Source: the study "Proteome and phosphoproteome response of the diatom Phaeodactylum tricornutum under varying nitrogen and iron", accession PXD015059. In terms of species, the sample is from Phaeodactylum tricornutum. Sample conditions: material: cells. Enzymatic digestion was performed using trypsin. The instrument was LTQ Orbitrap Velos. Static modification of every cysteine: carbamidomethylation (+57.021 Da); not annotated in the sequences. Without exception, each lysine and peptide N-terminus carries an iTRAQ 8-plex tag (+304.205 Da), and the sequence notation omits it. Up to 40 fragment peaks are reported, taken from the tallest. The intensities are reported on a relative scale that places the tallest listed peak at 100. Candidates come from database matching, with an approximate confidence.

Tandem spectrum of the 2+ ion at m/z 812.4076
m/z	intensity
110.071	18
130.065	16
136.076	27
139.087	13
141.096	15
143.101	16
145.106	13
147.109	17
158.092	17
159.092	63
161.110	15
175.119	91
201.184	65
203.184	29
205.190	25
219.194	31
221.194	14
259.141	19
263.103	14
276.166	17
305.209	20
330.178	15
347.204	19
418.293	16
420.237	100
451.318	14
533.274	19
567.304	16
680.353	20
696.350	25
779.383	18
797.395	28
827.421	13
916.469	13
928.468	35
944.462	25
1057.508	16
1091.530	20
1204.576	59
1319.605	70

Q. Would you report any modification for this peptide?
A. No, nothing to report.

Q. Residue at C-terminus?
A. Arginine, symbol R.

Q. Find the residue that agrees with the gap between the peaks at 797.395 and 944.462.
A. The separation is 147.067, consistent with phenylalanine (F) at residue mass 147.068.

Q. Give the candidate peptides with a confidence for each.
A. DFETFFWATR [secure]

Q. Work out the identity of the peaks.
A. 158.092 is y1-NH3 | 159.092 is Imm-W | 175.119 is y1 | 259.141 is y2-NH3 | 276.166 is y2 | 330.178 is y3-NH3 | 347.204 is y3 | 420.237 is b1 | 533.274 is y4 | 567.304 is b2 | 680.353 is y5 | 696.350 is b3 | 779.383 is b4-H2O | 797.395 is b4 | 827.421 is y6 | 916.469 is a5 | 928.468 is y7 | 944.462 is b5 | 1057.508 is y8 | 1091.530 is b6 | 1204.576 is y9

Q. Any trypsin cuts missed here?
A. The peptide contains none.

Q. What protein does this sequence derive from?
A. Uncharacterized protein (PHATRDRAFT_49264, B7GA13), residues 2087 to 2096.

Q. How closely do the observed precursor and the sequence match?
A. Theoretical m/z 812.4091; mass error -1.8 ppm.